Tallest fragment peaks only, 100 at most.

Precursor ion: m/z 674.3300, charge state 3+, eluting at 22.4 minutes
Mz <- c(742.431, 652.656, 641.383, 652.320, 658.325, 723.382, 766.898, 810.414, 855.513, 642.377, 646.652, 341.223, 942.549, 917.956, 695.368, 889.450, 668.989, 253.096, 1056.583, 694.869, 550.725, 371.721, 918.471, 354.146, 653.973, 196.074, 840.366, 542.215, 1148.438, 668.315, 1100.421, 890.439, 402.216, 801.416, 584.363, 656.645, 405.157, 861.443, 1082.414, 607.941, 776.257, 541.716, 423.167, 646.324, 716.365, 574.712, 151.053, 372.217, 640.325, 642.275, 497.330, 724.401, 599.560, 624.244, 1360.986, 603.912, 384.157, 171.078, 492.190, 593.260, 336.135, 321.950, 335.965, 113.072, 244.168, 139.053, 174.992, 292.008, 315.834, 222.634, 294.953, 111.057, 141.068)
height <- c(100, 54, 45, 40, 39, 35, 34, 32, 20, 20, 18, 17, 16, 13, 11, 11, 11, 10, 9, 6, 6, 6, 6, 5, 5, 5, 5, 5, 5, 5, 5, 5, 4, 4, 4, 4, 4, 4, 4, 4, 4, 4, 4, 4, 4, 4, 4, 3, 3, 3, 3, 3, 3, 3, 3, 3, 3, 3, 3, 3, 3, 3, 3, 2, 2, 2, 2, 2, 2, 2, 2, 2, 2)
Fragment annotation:
y2+ 244.17
y3+ 341.22
y4+ 497.33
y5+ 584.36
y6+ 641.38
y7+ 742.43
y7++ 371.72
y8+ 855.51
y9+ 942.55
y10+ 1056.58
y14++ 694.87
y15++ 723.38
y16++ 766.90
y17++ 810.41
y19++ 889.45
y20++ 917.96
y17-H2O++ 801.42
b3-H2O++ 113.07
internal TGSR 402.22
y14++ M+1 695.37
Proposed peptide: KGGGTSSGGSSTNSLTGSRPPK selected as M+1 90%
Elemental formula: C80H138N28O33 | Intensity explained: 51% | Taxon: Homo sapiens

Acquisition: The sample under study is from Homo sapiens. Fragmented by HCD.